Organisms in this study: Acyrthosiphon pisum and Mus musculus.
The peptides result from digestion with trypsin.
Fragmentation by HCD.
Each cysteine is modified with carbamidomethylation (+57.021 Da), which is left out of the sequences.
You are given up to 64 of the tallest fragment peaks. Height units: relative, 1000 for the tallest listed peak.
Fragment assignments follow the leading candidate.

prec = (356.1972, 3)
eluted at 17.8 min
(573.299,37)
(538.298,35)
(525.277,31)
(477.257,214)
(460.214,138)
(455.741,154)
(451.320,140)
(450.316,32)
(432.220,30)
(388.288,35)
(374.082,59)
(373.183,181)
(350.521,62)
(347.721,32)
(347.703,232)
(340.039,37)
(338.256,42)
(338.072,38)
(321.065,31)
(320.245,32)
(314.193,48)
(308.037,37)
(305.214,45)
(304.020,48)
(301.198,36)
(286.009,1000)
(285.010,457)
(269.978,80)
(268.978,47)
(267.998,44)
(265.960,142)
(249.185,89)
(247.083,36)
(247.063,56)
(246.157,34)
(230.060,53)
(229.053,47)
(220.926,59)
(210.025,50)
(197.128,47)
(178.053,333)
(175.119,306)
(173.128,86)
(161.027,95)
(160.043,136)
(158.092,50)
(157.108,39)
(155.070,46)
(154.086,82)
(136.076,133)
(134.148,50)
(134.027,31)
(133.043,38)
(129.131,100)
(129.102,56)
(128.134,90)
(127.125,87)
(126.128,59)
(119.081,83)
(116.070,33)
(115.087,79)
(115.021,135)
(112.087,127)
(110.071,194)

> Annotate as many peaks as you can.
112.09 imm R-NH3
136.08 imm Y
157.11 y(1)-H2O
158.09 y(1)-NH3
175.12 y(1)
314.19 y(2)-NH3
347.70 y(5)++
350.52 p-NH3+++
373.18 b(3)
432.22 a(4)
455.74 y(7)++
460.21 b(4)
477.26 y(3)-NH3
573.30 b(5)

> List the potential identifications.
RTDSLYRR
Reliability: near certain
Close rivals: none

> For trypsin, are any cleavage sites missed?
2, on the C-terminal side of R1 and R7.